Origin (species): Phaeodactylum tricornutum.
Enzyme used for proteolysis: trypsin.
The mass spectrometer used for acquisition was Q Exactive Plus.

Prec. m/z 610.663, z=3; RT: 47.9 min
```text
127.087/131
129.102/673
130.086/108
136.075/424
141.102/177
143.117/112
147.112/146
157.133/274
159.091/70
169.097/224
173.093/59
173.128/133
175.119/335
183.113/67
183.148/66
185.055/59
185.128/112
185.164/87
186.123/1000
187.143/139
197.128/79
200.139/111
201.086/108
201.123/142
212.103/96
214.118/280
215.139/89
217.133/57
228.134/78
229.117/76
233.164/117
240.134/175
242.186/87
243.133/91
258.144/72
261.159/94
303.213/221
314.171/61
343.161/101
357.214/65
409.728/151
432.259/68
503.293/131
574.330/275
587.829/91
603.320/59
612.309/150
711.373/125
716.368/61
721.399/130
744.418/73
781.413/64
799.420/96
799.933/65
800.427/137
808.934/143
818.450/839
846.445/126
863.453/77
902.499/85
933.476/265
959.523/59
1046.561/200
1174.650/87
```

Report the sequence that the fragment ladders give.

The neutral mass calculated from the precursor m/z 610.663 and charge 3+ is 1828.967 Da.

y ladder (C-terminus first), start = water + proton (19.018):
y1 175.119: +156.101 = R
y2 303.213: +128.094 = K
y3 432.259: +129.046 = E
y4 503.293: +71.034 = A
y5 574.330: +71.037 = A
y6 721.399: +147.069 = F
y7 818.450: +97.051 = P
y8 933.476: +115.026 = D
y9 1046.561: +113.085 = L/I
y10 1174.650: +128.089 = K
Delta mass, final y ion to intact peptide (MH+): 655.32 = a gap, left open

b-ion ladder, read starting at the N-terminus, from a single proton (1.007):
b2 214.118: +213.111 = perhaps G + R, or N + V (order unknown)
b3 343.161: +129.043 = E

Across the two ladders, b 343.161 to the complement of y 1174.650: 313.17 = a gap, left open

Reading, N- to C-terminus: (213.111 Da)E(313.17 Da)KLDPFAAEKR (unresolved stretches are given as masses). L is written for L/I.

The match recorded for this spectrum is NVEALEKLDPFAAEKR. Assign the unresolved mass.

The gap of 213.111 is NV, calculated 213.111.
The gap of 313.17 is ALE, calculated 313.164.
Peptide mass: 1828.968 Da (calculated).

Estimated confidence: 0.99
Fragment matches: a2 186.123; y7 818.450; y1 175.119; b2 214.118; y5 574.330; int. AL-CO 157.133; y8 933.476; y2 303.213; y9 1046.561; int. EK-H2O 240.134; y7(2+) 409.728; y14(2+) 808.934; int. VE-CO 201.123; y4 503.293; y6 721.399; int. AL 185.128; int. EA 201.086; b3 343.161; y10(2+) 587.829; int. LE 243.133; int. LE-CO 215.139; int. KL 242.186; y10 1174.650; int. VE 229.117; y13(2+) 744.418; int. EK 258.144; y3 432.259; y14-H2O(2+) 799.933; int. KLD 357.214; int. EAL 314.171; int. EA-CO 173.093